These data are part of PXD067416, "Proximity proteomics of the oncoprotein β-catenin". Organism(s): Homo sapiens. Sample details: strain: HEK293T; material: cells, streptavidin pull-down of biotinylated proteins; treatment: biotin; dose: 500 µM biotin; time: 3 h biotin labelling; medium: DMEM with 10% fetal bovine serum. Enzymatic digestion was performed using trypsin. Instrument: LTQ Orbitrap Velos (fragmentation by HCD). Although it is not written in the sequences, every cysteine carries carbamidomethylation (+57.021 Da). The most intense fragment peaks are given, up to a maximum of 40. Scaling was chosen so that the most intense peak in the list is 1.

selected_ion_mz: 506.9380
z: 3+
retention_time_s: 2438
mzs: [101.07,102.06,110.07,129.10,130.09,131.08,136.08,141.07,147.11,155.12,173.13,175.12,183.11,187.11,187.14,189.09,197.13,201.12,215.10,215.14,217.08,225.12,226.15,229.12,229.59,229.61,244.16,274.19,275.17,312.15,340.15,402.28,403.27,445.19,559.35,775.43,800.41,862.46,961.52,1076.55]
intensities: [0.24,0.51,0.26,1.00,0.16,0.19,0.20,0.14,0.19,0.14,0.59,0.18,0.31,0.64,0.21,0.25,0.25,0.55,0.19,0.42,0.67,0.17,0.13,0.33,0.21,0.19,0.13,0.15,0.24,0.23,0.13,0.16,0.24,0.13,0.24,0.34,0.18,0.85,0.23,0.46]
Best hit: LSEIDVSSEGVKGAK (near certain)
PTMs: none | Chemical formula: C64H111N17O25 | Error: -1.0 ppm | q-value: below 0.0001 | Observed mass: 1517.792 Da | Residues the ladder does not order: L1-S2, E3-I4, S8-E9, G10-V11, G13-A14
Fragment matches:
m/z 129.10: y1-18
m/z 862.46: y9
m/z 173.13: a2
m/z 201.12: b2
m/z 102.06: imm(E)
m/z 1076.55: y11
m/z 775.43: y8
m/z 183.11: b2-18
m/z 403.27: y4
m/z 275.17: y3
m/z 559.35: y6
m/z 312.15: b3-18
m/z 961.52: y10
m/z 147.11: y1
m/z 130.09: y1-17
m/z 445.19: internal-SEID